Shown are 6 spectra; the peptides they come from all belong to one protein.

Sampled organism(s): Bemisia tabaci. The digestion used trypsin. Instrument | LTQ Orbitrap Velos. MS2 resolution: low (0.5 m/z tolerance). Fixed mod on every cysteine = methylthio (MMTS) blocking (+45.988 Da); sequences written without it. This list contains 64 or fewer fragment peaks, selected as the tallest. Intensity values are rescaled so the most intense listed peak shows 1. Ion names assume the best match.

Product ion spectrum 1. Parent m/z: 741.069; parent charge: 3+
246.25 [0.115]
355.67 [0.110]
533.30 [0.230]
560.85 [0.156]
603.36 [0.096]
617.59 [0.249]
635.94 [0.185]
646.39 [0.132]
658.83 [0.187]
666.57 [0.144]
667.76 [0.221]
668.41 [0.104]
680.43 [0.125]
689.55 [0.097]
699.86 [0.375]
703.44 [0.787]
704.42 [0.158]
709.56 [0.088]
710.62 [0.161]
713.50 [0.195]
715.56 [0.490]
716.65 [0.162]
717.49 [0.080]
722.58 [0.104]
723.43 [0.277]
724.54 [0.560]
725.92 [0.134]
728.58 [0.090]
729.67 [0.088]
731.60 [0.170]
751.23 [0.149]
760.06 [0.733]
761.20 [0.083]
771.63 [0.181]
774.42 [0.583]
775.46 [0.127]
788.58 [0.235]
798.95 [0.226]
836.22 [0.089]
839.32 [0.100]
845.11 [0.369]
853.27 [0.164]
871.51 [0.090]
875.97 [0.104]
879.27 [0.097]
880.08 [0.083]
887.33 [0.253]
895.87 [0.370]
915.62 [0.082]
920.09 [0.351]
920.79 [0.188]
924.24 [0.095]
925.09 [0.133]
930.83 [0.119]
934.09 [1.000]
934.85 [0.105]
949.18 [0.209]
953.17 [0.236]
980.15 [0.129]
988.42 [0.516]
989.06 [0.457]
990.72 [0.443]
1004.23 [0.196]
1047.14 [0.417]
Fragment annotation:
246.25  y2
533.30  y5
560.85  b10^2+
617.59  b11^2+
646.39  y6
667.76  b12^2+
680.43  b6
703.44  y7
704.42  y7 isotope
715.56  b13-18^2+
724.54  b13^2+
760.06  b14^2+
771.63  y15^2+
774.42  y8
775.46  y8 isotope
788.58  b15^2+
845.11  b16^2+
895.87  b17^2+
934.09  y18^2+
988.42  y10 or b19^2+
990.72  y19^2+
1047.14  y20^2+
Candidate: KIIPIDDHMGITIAGLTADAR
How sure: 99%

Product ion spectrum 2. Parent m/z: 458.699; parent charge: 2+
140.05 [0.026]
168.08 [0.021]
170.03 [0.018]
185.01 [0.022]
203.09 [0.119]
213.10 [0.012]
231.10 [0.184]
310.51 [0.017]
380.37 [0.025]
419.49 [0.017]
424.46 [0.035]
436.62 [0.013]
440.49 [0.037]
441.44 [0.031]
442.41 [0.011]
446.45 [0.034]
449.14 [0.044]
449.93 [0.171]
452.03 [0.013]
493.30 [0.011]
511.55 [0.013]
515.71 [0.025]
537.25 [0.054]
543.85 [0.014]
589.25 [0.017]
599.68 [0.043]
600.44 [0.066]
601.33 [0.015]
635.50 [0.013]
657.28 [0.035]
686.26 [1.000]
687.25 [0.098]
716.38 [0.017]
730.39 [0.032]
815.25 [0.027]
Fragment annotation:
203.09  a2
231.10  b2
424.46  y3
449.93  precursor-18^2+
537.25  y4
686.26  y5
687.25  y5 isotope
815.25  y6
Candidate: TECLNYK
How sure: 99%

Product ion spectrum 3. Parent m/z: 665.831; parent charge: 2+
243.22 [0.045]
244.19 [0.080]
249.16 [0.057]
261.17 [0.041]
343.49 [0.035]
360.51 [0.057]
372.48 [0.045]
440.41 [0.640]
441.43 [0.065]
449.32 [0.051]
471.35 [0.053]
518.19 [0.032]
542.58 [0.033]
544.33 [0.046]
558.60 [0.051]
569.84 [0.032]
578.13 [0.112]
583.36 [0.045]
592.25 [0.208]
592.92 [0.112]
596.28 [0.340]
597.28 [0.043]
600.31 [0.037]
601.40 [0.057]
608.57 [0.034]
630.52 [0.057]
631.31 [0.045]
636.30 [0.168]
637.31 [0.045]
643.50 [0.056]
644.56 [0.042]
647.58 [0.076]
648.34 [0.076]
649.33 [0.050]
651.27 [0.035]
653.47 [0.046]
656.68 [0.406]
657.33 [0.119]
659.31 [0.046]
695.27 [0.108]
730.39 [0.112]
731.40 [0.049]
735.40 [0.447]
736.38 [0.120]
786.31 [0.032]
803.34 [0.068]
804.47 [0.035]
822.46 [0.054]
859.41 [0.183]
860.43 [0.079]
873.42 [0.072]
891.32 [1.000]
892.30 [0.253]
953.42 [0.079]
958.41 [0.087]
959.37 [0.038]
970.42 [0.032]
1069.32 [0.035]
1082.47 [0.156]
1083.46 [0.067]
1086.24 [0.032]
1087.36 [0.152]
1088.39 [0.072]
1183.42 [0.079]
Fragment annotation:
244.19  b2
249.16  y2
578.13  y5-18
592.25  b11^2+
596.28  y5
597.28  y5 isotope
636.30  b6
637.31  b6 isotope
656.68  precursor-18^2+
695.27  y6
735.40  b7
736.38  b7 isotope
822.46  b8
873.42  y8-18
891.32  y8
892.30  y8 isotope
953.42  b9
1082.47  b10
1083.46  b10 isotope
1087.36  y10
1088.39  y10 isotope
Candidate: KDPVPVVSMETE
How sure: 99%

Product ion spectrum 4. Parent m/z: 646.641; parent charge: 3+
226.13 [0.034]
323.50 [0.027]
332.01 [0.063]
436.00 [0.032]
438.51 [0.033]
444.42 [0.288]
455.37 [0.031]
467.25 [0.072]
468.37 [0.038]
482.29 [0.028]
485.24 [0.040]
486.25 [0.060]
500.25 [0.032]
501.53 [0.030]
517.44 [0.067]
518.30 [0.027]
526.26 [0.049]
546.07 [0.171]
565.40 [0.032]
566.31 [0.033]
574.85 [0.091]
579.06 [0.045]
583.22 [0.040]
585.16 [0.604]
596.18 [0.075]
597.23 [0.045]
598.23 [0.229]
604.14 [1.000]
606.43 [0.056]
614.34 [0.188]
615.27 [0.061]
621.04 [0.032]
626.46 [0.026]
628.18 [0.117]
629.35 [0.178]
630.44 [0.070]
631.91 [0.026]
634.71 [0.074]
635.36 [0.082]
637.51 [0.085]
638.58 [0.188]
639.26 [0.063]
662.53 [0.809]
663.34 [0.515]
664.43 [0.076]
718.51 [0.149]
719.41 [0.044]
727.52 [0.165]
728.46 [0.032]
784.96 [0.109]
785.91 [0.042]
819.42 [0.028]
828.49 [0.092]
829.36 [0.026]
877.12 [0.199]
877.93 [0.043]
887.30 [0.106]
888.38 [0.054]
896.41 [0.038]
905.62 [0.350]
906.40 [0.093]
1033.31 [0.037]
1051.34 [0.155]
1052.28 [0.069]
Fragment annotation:
444.42  y8^2+
467.25  b6-18
485.24  b6
526.26  b11^2+
565.40  y5
574.85  b12^2+
585.16  y16^3+
596.18  b7-18
604.14  y17^3+
614.34  y11^2+ or b7
638.58  b13^2+
662.53  y6 or y12^2+
718.51  y13-18^2+
727.52  y13^2+
784.96  y14^2+
828.49  y15^2+
877.12  y16^2+
887.30  y8
888.38  y8 isotope
905.62  y17^2+
1051.34  b11
1052.28  b11 isotope
Candidate: GAGPSDEPPKDPQPSTTEK
How sure: 99%

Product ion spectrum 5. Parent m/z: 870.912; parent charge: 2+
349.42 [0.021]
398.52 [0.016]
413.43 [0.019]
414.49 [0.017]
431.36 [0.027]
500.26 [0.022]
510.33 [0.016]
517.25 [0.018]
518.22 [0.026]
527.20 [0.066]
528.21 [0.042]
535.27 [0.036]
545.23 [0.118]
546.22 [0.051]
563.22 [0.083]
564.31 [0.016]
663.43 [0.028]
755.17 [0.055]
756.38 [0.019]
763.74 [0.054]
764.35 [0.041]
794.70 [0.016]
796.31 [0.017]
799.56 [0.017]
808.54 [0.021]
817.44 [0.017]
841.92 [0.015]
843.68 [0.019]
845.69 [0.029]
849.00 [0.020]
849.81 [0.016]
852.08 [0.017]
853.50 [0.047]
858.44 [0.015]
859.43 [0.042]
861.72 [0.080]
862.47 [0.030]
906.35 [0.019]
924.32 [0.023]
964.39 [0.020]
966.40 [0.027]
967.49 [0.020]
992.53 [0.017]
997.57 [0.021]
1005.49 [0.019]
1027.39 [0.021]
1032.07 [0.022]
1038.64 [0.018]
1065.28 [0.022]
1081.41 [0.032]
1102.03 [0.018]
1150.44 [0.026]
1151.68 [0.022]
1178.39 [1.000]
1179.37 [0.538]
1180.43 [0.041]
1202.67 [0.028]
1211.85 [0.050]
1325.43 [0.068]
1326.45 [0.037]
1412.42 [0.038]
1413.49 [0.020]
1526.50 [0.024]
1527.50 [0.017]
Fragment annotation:
535.27  a5
545.23  b5-18
563.22  b5
564.31  b5 isotope
663.43  y11^2+
763.74  y13^2+
861.72  precursor-18^2+
924.32  b8
966.40  y8
967.49  y8 isotope
1081.41  y9
1178.39  y10
1179.37  y10 isotope
1325.43  y11
1326.45  y11 isotope
1412.42  y12
1413.49  y12 isotope
1526.50  y13
1527.50  y13 isotope
Candidate: TLNSFPDCSLEELVK
How sure: 99%

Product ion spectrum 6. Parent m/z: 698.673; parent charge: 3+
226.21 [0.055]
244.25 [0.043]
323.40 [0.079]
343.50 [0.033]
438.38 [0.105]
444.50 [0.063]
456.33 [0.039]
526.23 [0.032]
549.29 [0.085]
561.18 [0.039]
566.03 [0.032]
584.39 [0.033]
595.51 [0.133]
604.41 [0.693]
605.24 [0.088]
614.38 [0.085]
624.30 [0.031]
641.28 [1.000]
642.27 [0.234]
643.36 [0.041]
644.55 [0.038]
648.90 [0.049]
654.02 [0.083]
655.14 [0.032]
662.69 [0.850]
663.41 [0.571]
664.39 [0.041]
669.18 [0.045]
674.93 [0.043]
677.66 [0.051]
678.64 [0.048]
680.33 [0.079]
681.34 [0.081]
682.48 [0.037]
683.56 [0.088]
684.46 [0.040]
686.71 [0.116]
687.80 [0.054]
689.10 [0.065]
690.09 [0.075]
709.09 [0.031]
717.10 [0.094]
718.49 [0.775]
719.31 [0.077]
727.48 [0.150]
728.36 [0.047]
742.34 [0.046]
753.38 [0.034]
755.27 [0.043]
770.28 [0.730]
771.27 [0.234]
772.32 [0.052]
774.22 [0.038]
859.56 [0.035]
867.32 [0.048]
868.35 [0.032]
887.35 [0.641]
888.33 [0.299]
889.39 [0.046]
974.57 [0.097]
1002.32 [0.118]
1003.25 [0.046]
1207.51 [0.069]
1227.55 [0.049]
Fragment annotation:
526.23  b6
595.51  b12-18^2+
604.41  b12^2+
614.38  y11^2+
624.30  b7-17
641.28  b7
642.27  b7 isotope
654.02  y12-18^2+
662.69  y12^2+
717.10  b14^2+
718.49  y13-18^2+
727.48  y13^2+
742.34  a8
770.28  b8
771.27  b8 isotope
859.56  b17^2+
867.32  b9
868.35  b9 isotope
887.35  y8
888.33  y8 isotope
974.57  b19^2+
1002.32  y9
1003.25  y9 isotope
1207.51  b12
1227.55  y11
Candidate: RGAGPSDEPPKDPQPSTTEK
How sure: 99%

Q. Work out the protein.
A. Proteasome subunit alpha type (BEMITA_LOCUS12030, A0A9P0F5X3).

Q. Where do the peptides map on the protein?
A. KIIPIDDHMGITIAGLTADAR (62-82), TECLNYK (90-96), TLNSFPDCSLEELVK (175-189), RGAGPSDEPPKDPQPSTTEK (242-261), GAGPSDEPPKDPQPSTTEK (243-261), KDPVPVVSMETE (262-273).

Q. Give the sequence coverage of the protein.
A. 27% of the sequence (75 out of 273 residues).